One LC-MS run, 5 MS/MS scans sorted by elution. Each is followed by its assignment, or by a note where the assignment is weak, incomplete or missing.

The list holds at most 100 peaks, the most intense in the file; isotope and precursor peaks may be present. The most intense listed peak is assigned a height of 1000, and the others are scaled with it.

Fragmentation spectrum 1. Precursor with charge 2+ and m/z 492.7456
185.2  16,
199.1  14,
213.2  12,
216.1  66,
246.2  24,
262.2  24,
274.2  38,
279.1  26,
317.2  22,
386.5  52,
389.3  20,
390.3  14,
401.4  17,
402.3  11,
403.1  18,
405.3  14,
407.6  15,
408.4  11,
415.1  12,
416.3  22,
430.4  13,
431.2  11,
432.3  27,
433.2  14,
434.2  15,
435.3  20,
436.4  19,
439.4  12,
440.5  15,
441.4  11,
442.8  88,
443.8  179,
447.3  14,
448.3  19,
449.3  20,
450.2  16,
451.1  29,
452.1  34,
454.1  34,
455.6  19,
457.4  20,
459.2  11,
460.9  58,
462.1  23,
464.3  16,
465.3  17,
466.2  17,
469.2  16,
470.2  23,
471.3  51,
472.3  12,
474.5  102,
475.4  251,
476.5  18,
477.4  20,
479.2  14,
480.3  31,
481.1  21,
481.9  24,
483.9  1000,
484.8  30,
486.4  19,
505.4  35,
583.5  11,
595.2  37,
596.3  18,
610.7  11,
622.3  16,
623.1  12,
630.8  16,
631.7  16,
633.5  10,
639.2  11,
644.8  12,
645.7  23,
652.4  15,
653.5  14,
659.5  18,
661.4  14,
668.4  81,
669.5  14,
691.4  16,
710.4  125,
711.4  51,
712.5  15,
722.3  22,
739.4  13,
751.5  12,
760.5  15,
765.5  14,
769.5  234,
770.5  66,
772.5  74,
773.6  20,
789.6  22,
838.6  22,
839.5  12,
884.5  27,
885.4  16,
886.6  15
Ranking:
1) SQTYMQVK [0.70]
What each peak is: 216.1 is b2 | 246.2 is y2 | 317.2 is b3 | 480.3 is b4 | 483.9 is parent-H2O++ | 505.4 is y4 | 668.4 is y5 | 669.5 is y5 M+1 | 722.3 is b6-NH3 | 769.5 is y6 | 770.5 is y6 M+1 | 838.6 is b7 | 839.5 is b7 M+1

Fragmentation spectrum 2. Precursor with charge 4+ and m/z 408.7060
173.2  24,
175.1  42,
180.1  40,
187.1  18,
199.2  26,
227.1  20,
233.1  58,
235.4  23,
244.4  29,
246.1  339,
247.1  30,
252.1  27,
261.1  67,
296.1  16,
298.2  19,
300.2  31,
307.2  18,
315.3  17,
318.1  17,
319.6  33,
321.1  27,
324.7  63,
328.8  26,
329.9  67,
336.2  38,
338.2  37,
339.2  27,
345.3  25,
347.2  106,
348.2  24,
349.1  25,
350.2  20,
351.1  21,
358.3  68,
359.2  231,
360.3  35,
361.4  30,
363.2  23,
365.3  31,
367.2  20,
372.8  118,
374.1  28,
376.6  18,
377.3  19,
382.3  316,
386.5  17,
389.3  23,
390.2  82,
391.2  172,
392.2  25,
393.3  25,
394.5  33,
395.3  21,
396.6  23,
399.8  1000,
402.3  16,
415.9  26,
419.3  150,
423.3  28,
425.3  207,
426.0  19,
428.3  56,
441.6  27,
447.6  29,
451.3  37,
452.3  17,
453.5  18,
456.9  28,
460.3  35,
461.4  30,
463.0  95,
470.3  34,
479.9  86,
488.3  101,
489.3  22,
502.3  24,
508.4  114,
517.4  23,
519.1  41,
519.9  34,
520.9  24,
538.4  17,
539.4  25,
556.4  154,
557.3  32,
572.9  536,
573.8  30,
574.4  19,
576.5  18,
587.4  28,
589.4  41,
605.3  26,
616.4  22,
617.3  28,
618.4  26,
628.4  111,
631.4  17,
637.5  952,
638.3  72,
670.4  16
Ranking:
1) YSHDKVDIGEELAR [0.95]
Matched intensity: 46%
What each peak is: 175.1 is y1 | 246.1 is y2 | 359.2 is y3 | 360.3 is y3 M+1 | 382.3 is b10+++ | 425.3 is b11+++ | 463.0 is b12+++ | 479.9 is b8++ | 488.3 is y4 | 489.3 is y4 M+1 | 508.4 is b9++ | 556.4 is y10-H2O++ | 572.9 is b10++ | 617.3 is y5 | 628.4 is b11-H2O++ | 637.5 is b11++

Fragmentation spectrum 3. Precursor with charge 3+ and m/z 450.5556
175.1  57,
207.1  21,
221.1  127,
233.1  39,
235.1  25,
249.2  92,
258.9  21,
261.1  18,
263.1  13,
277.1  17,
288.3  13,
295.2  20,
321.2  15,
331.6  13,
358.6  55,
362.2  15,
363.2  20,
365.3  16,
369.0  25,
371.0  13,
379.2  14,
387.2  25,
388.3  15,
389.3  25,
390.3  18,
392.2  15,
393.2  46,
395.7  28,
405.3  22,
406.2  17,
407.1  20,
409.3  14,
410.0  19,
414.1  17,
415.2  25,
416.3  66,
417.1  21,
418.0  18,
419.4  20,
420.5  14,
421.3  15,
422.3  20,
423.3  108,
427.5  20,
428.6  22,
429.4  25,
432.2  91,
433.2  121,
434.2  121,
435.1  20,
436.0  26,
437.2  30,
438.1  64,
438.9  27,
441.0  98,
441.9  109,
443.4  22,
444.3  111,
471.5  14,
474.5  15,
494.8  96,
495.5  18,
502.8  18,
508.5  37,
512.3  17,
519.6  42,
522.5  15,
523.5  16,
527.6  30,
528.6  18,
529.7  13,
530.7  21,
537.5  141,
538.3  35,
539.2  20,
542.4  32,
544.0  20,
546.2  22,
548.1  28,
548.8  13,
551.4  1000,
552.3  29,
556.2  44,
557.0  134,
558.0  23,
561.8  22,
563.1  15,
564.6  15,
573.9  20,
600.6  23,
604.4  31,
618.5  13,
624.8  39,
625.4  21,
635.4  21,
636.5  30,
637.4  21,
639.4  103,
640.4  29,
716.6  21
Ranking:
1) TFLDM[Oxidation]TLAHER [0.90]
Matched intensity: 33%
What each peak is: 175.1 is y1 | 221.1 is a2 or y3++ | 249.2 is b2 | 423.3 is y3-H2O | 494.8 is y8++ | 551.4 is y9++ | 625.4 is y5

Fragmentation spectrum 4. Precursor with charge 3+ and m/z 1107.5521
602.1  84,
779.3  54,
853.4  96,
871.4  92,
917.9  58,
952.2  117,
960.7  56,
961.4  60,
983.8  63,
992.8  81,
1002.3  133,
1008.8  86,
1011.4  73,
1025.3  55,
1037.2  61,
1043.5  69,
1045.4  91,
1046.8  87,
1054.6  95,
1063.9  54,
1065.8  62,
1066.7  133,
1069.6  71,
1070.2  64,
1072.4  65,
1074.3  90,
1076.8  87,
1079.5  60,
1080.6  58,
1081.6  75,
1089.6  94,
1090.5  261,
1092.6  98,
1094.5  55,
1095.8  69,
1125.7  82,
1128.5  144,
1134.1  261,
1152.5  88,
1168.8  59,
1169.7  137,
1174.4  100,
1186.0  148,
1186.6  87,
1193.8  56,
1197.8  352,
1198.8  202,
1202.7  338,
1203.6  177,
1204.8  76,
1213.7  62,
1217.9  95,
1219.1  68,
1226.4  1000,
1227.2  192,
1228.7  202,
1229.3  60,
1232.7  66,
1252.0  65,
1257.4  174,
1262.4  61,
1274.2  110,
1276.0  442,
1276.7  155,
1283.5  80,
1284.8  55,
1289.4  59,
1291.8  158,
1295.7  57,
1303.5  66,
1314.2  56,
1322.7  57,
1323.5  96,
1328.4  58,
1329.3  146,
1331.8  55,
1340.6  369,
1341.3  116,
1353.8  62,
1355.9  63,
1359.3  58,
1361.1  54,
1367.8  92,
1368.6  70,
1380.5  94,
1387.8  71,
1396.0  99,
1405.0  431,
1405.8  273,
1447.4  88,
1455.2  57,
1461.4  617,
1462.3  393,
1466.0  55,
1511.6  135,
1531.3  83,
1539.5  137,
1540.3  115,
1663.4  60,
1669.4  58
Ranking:
1) NEGVLEEVGGASYLTALTNTVPTAANVSHYSR [0.90]
Matched intensity: 38%
What each peak is: 853.4 is b8-NH3 | 952.2 is y18++ | 1008.8 is y19++ | 1090.5 is y20++ | 1134.1 is y21++ | 1197.8 is y23++ | 1202.7 is y11 | 1203.6 is y11 M+1 | 1226.4 is y24++ | 1276.0 is y25++ | 1340.6 is y26++ | 1380.5 is b28++ | 1405.0 is y27++ | 1461.4 is y28++ | 1539.5 is y30++

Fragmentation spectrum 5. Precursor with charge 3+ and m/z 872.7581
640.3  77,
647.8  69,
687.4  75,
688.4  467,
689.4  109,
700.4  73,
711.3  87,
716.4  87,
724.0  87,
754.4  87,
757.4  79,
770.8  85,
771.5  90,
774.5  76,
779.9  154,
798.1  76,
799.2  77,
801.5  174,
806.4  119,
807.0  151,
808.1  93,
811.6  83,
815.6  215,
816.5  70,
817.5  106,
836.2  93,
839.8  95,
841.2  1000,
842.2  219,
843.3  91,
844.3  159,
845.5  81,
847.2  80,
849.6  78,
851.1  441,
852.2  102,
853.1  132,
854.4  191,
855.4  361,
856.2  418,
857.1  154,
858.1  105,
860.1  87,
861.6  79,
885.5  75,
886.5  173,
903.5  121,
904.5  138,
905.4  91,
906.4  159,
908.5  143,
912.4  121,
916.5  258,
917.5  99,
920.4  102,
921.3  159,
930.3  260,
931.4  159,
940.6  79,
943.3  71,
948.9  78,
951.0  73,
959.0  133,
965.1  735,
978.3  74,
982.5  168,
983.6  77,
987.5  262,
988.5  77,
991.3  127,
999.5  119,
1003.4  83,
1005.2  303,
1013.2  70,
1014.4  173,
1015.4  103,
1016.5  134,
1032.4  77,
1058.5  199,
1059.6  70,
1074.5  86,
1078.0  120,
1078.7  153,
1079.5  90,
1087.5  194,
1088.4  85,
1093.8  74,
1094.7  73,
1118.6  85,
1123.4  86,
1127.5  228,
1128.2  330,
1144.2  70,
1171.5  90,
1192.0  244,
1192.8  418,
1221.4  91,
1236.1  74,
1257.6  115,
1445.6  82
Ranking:
1) ENEDVETISEWLIAADIPVESEK [0.90]
Matched intensity: 28%
What each peak is: 688.4 is y6 | 689.4 is y6 M+1 | 716.4 is b6 | 779.9 is b13++ | 799.2 is b7-H2O | 801.5 is y7 | 815.6 is b14++ | 851.1 is b15++ | 908.5 is b16++ | 912.4 is b8-H2O | 916.5 is y8 | 917.5 is y8 M+1 | 951.0 is y17++ | 965.1 is b17++ | 987.5 is y9 | 988.5 is y9 M+1 | 1058.5 is y10 | 1059.6 is y10 M+1 | 1127.5 is b20++ | 1171.5 is b21++ or y11 | 1445.6 is b12

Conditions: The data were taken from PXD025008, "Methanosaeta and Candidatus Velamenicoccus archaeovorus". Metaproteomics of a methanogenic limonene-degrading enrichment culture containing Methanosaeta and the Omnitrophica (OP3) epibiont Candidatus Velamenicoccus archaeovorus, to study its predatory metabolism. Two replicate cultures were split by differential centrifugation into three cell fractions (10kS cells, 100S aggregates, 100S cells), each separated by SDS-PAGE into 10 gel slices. Sample details: run type: fraction series; organism: Methanosaeta and Candidatus Velamenicoccus archaeovorus (enrichment culture); material: cells; medium: methanogenic medium with limonene as carbon source; extract: 10 000 S pellet (10kS cells); fraction: gel slice 01. Proteins were digested with trypsin. Measured on LTQ Orbitrap Velos (CID). The fragment scans are low resolution (about ±0.5 m/z).